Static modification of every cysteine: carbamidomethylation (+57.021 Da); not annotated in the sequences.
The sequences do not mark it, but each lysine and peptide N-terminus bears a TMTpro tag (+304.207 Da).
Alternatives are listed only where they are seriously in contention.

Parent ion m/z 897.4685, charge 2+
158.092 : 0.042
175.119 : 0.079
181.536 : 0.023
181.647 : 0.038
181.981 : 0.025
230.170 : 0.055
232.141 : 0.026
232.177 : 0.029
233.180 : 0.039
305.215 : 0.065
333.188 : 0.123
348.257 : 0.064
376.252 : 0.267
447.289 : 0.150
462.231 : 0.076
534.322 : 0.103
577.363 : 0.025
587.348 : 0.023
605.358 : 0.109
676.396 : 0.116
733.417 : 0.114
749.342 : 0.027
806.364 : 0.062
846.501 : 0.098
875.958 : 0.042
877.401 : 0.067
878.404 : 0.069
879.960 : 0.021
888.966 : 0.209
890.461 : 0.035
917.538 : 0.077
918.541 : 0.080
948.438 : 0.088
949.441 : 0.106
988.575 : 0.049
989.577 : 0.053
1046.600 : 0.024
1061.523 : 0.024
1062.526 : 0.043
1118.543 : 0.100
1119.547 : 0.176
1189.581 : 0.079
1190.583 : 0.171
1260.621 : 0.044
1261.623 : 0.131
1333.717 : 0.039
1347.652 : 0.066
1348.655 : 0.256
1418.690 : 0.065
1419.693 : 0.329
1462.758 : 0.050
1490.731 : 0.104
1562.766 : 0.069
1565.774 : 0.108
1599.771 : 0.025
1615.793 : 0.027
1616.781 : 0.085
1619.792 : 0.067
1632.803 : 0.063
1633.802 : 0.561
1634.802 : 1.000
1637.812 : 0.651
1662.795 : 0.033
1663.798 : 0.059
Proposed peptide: AASAAGLAAGSAEETGR - 0.99
PTMs: only the fixed ones
Theoretical neutral mass: 1792.9240 Da
Precursor mass error: -0.9 ppm
Explained intensity: 34%
Bonds covered: 14 of 16
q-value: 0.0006
Protein's organism: Mus musculus
Termini: one end was not made by the enzyme
Peaks accounted for: 175.119 = y1+ | 232.141 = y2+ | 333.188 = y3+ | 462.231 = y4+ | 749.342 = y7+ | 806.364 = y8+ | 877.401 = y9+ | 948.438 = y10+ | 1061.523 = y11+ | 1118.543 = y12+ | 1189.581 = y13+ | 1260.621 = y14+ | 1347.652 = y15+ | 1418.690 = y16+ | 376.252 = b1+ | 447.289 = b2+ | 534.322 = b3+ | 605.358 = b4+ | 676.396 = b5+ | 733.417 = b6+ | 846.501 = b7+ | 917.538 = b8+ | 988.575 = b9+ | 158.092 = y1-NH3+ | 587.348 = b4-H2O+ | 348.257 = a1+ | 577.363 = a4+ | 305.215 = whole tag | 878.404 = y9+ iso1 | 918.541 = b8+ iso1 | 989.577 = b9+ iso1

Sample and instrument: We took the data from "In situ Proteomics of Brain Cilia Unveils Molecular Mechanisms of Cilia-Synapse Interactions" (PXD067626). Sampled organism(s): Mus musculus. Recorded for this sample: extract: streptavidin-enriched biotinylated proteins; fraction: fraction 3. The protein sample was treated with trypsin for digestion. For these spectra the fragmentation method was HCD.